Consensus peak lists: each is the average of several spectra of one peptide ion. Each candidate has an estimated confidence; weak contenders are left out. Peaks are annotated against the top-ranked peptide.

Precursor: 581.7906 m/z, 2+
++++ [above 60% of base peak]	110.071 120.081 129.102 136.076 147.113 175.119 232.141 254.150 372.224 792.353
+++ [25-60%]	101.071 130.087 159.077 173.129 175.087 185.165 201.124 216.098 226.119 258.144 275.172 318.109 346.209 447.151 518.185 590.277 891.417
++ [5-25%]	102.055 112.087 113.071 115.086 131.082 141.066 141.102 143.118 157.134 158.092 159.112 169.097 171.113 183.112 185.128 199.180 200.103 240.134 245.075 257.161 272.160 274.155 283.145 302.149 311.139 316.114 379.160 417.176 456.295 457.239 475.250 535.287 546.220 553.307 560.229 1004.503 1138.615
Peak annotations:
| m/z | ion |
|---|---|
| 101.07 | imm. Q |
| 102.06 | imm. E |
| 129.10 | y1-H2O+ |
| 130.09 | y1-NH3+ |
| 131.08 | a2+ |
| 141.07 | b2-H2O+ |
| 147.11 | y1+ |
| 159.08 | b2+ |
| 254.15 | b3-H2O+ |
| 257.16 | y2-H2O+ |
| 258.14 | y2-NH3+ |
| 272.16 | b3+ |
| 275.17 | y2+ |
| 316.11 | internal DEA |
| 346.21 | y3+ |
| 417.18 | internal VW[+15.9949]D |
| 447.15 | internal W[+15.9949]DE |
| 457.24 | y4-H2O+ |
| 475.25 | y4+ |
| 518.19 | internal W[+15.9949]DEA |
| 546.22 | internal VW[+15.9949]DE |
| 590.28 | y5+ |
| 792.35 | y6+ |
| 891.42 | y7+ |
| 1004.50 | y8+ |
Best hit: ASLVW[+15.9949]DEAQK (prob. 99%)
Modifications: oxidation on W5
From protein: Catalase HPII (katE, P21179)
Location: 300-309
Protein's organism: Escherichia coli
Order taken from the database: A1-S2

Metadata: The analysed material came from Escherichia coli. Precursors were fragmented using HCD.